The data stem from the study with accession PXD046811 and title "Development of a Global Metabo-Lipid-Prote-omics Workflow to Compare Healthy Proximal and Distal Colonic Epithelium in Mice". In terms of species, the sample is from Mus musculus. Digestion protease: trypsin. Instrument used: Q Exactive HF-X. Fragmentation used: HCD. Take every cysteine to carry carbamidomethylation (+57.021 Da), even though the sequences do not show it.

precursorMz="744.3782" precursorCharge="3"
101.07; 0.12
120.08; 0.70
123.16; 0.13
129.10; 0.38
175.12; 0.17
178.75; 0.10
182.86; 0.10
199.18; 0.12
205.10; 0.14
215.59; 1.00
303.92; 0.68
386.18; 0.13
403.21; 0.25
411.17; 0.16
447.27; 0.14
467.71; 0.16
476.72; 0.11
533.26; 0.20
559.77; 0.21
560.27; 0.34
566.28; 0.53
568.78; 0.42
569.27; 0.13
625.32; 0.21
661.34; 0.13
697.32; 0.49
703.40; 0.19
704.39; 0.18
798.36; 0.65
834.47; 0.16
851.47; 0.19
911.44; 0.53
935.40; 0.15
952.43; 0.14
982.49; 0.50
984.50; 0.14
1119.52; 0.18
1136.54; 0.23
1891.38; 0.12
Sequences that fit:
1) QNEQMHALLAIALTMYPMR (0.99)
Modified residues: none
Error: +3.0 ppm
Intensity explained: 55%
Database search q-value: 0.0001
Fragment annotation: 175.12: y1+, 403.21: y3+, 566.28: y4+, 697.32: y5+, 798.36: y6+, 911.44: y7+, 982.49: y8+, 952.43: b8+, 476.72: b8++, 533.26: b9++, 1136.54: b10+, 568.78: b10++, 625.32: b11++, 386.18: y3-NH3+, 411.17: b7-H2O++, 935.40: b8-NH3+, 467.71: b8-H2O++, 1119.52: b10-NH3+, 559.77: b10-H2O++, 560.27: b10-NH3++, 101.07: a1+